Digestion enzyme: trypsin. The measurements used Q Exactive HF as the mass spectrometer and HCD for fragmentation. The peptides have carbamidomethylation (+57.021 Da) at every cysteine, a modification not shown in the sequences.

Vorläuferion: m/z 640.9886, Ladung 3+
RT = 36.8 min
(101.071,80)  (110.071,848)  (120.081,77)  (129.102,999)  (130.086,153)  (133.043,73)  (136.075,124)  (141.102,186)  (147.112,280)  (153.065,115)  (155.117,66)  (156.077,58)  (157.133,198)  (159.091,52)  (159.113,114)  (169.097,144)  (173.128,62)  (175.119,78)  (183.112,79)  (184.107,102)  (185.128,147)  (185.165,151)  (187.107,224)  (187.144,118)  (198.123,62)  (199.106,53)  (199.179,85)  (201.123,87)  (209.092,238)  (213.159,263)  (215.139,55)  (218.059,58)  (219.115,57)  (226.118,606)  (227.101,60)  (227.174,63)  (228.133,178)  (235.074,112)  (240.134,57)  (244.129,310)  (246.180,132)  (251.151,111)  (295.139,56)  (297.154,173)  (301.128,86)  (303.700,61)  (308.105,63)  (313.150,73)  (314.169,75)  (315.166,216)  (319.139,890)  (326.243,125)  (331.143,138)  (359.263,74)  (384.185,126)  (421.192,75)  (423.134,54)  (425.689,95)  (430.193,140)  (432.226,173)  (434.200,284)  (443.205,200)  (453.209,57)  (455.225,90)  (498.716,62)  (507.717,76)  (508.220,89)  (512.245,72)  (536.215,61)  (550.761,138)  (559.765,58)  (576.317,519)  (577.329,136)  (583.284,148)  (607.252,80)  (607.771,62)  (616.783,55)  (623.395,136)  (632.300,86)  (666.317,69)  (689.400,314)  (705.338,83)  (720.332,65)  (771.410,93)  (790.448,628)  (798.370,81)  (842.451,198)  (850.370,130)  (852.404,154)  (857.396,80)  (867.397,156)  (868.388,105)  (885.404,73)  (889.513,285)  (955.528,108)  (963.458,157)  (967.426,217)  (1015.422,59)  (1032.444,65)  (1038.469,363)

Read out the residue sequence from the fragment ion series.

The neutral mass calculated from the precursor m/z 640.9886 and charge 3+ is 1919.944 Da.

For the y series, read from the C-terminus and start from water plus a proton (19.018):
y1 147.112: +128.094 = K
y2 246.180: +99.068 = V
y3 359.263: +113.083 = L/I
y5 576.317: +217.054 = possibly C(+57.02) + G (order not shown)
y6 689.400: +113.083 = L/I
y7 790.448: +101.048 = T
y8 889.513: +99.065 = V
Final y -> MH+: 1031.44 = residues left unassigned

Starting from a proton (1.007), the b series reads from the N-terminus:
b2 169.097: +168.090 = possibly A + P (order not shown)
b3 226.118: +57.021 = G
b4 313.150: +87.032 = S
b5 384.185: +71.035 = A
b6 455.225: +71.040 = A
b7 583.284: +128.059 = Q
b9 798.370: +215.086 = possibly N + T, or Q + S (order not shown)
b10 885.404: +87.034 = S
b11 1032.444: +147.040 = M(+15.99)

From these steps alone: [gap 168.090]GSAAQ[gap 215.086]SM(ox)VTL[gap 217.054]LVK. Mass does not tell L from I, so L stands for either.

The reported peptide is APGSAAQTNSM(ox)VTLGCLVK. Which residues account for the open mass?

AP weighs 168.090, for the gap of 168.090.
TN weighs 215.091, for the gap of 215.086.
GC(cam) weighs 217.052, for the gap of 217.054.
Peptide mass: 1919.944 Da (calculated).

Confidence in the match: 0.99
Matched peaks:
m/z 147.112: y1
m/z 246.180: y2
m/z 359.263: y3
m/z 576.317: y5
m/z 689.400: y6
m/z 790.448: y7
m/z 889.513: y8
m/z 169.097: b2
m/z 226.118: b3
m/z 313.150: b4
m/z 384.185: b5
m/z 455.225: b6
m/z 583.284: b7
m/z 798.370: b9
m/z 885.404: b10
m/z 1032.444: b11
m/z 129.102: y1-H2O
m/z 130.086: y1-NH3
m/z 295.139: b4-H2O
m/z 666.317: b8-H2O
m/z 867.397: b10-H2O
m/z 1015.422: b11-NH3
m/z 141.102: a2
m/z 198.123: a3
m/z 331.143: int LGC
m/z 512.245: int PGSAAQ
m/z 101.071: imm(Q)
m/z 133.043: imm(C(cam))